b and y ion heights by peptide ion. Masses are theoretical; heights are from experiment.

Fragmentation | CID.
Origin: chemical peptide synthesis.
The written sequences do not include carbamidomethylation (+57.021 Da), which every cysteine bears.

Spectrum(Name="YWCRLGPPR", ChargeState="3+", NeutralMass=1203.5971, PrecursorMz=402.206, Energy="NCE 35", mz_array=[175.119, 185.116, 213.627, 270.169, 272.172, 333.644, 348.219, 350.150, 369.224, 390.187, 418.697, 426.246, 428.235, 467.224, 510.181, 521.274, 539.330, 666.282, 695.431, 779.366, 836.387, 855.462, 933.440], intensity_array=[11, 12, 4, 3, 15, 33, 66, 173, 75, 38, 36, 65, 1000, 6, 10, 352, 22, 5, 1, 2, 2, 1, 1], label=["y1", "y3^2", "y4^2", "y5^2", "y2", "b4^2", "y6^2", "b2", "y3", "b5^2", "b6^2", "y4", "y7^2", "b7^2", "b3", "y8^2", "y5", "b4", "y6", "b5", "b6", "y7", "b7"])

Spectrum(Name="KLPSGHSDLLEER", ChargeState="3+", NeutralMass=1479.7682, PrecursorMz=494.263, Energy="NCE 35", mz_array=[152.584, 170.123, 175.119, 213.639, 217.106, 242.150, 242.186, 273.648, 304.162, 310.679, 330.190, 339.239, 354.195, 426.271, 431.219, 433.204, 546.288, 571.775, 589.314, 620.302, 653.836, 659.372, 676.844, 707.383, 774.399, 822.410, 861.431, 935.495, 998.490, 1048.579, 1055.512, 1142.544, 1177.621, 1239.596], intensity_array=[2, 1, 59, 3, 6, 268, 268, 9, 422, 143, 11, 10, 76, 12, 21, 191, 235, 85, 165, 71, 49, 235, 1000, 7, 126, 18, 204, 11, 14, 4, 15, 10, 1, 1], label=["y2^2", "b3^2", "y1", "b4^2", "y3^2", "b5^2", "b2", "y4^2", "y2", "b6^2", "y5^2", "b3", "b7^2", "b4", "y7^2", "y3", "y4", "y10^2", "b11^2", "y11^2", "b12^2", "y5", "y12^2", "b7", "y6", "b8", "y7", "b9", "y8", "b10", "y9", "y10", "b11", "y11"])

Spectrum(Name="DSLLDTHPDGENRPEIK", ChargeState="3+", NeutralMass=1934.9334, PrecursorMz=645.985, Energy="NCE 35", mz_array=[195.123, 203.066, 260.197, 316.150, 378.722, 389.239, 429.234, 440.214, 443.243, 471.754, 486.292, 526.238, 529.267, 544.261, 577.794, 590.759, 696.847, 754.360, 756.436, 774.358, 782.368, 810.902, 838.879, 867.444, 879.421, 885.479, 895.421, 910.961, 942.500, 994.448, 1051.469, 1057.527, 1154.580, 1180.512, 1294.555, 1450.656], intensity_array=[7, 15, 110, 76, 48, 11, 70, 26, 17, 224, 30, 29, 23, 62, 167, 49, 343, 937, 54, 40, 82, 1000, 428, 310, 10, 17, 156, 31, 35, 77, 7, 11, 32, 29, 5, 2], label=["y3^2", "b2", "y2", "b3", "y6^2", "y3", "b4", "b8^2", "y7^2", "y8^2", "y4", "b10^2", "y9^2", "b5", "y10^2", "b11^2", "y12^2", "y13^2", "y6", "b14^2", "b7", "y14^2", "b15^2", "y15^2", "b8", "y7", "b16^2", "y16^2", "y8", "b9", "b10", "y9", "y10", "b11", "b12", "b13"])

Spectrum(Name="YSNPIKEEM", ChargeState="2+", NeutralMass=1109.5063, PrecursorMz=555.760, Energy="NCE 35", mz_array=[251.103, 279.101, 325.165, 352.192, 365.146, 373.691, 408.144, 416.714, 430.713, 462.198, 474.229, 481.235, 536.238, 575.282, 649.323, 703.377, 746.375, 832.420, 860.418, 947.450, 961.463], intensity_array=[168, 105, 26, 3, 144, 55, 83, 41, 365, 37, 31, 405, 206, 94, 63, 61, 1000, 180, 353, 67, 408], label=["b2", "y2", "y5^2", "b6^2", "b3", "y6^2", "y3", "b7^2", "y7^2", "b4", "y8^2", "b8^2", "y4", "b5", "y5", "b6", "y6", "b7", "y7", "y8", "b8"])

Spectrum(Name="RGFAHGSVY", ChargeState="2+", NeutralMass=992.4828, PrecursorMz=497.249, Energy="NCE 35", mz_array=[182.081, 214.130, 216.621, 281.150, 281.635, 285.151, 313.662, 317.153, 357.178, 361.198, 368.182, 390.687, 406.712, 419.198, 425.203, 432.235, 562.262, 569.294, 626.316, 633.299, 713.348, 780.367, 812.416, 837.389], intensity_array=[57, 3, 4, 95, 95, 135, 209, 1, 910, 17, 8, 1, 1000, 1, 29, 130, 54, 313, 94, 9, 166, 2, 77, 5], label=["y1", "b2", "b4^2", "y2", "y5^2", "b5^2", "b6^2", "y6^2", "b7^2", "b3", "y3", "y7^2", "b8^2", "y8^2", "y4", "b4", "y5", "b5", "b6", "y6", "b7", "y7", "b8", "y8"])

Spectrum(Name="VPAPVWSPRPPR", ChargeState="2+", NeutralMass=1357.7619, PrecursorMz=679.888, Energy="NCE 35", mz_array=[197.128, 268.166, 272.172, 355.209, 365.218, 369.224, 448.248, 464.287, 495.780, 497.783, 525.326, 544.306, 546.309, 581.828, 622.378, 630.354, 650.366, 709.410, 737.398, 834.451, 895.490, 990.552, 994.558, 1087.605, 1091.611, 1162.648, 1184.657, 1259.701], intensity_array=[6, 7, 6, 8, 15, 53, 16, 12, 5, 1000, 17, 9, 185, 81, 74, 174, 51, 38, 13, 8, 27, 103, 755, 3, 31, 17, 12, 2], label=["b2", "b3", "y2", "y6^2", "b4", "y3", "y7^2", "b5", "b9^2", "y8^2", "y4", "b10^2", "y9^2", "y10^2", "y5", "y11^2", "b6", "y6", "b7", "b8", "y7", "b9", "y8", "b10", "y9", "y10", "b11", "y11"])